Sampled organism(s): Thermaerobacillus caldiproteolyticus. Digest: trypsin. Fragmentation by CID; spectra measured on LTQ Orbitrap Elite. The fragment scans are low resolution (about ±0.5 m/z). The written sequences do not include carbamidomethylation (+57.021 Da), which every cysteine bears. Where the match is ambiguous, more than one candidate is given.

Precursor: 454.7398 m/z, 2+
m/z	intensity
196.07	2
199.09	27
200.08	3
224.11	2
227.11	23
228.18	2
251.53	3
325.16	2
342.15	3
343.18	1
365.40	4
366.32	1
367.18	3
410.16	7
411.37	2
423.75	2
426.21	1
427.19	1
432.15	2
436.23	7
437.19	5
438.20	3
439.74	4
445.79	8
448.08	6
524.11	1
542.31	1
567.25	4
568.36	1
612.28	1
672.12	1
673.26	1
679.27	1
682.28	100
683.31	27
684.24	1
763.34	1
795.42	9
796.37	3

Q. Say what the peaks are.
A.
m/z 682.28: y6+
m/z 683.31: y6+ M+1
m/z 199.09: a2+
m/z 227.11: b2+
m/z 795.42: y7+
m/z 445.79: p-H2O++
m/z 567.25: y5+
m/z 342.15: b3+
m/z 796.37: y7+ M+1
m/z 367.18: y3+
m/z 325.16: b3-NH3+
m/z 568.36: y5+ M+1

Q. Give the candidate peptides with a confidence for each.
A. {"LLDEAGYK": "99%"}

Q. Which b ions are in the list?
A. b2 and b3.

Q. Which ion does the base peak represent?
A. m/z: 682.28 | Ion: y6+ | Description: the last 6 residues (DEAGYK), charge 1+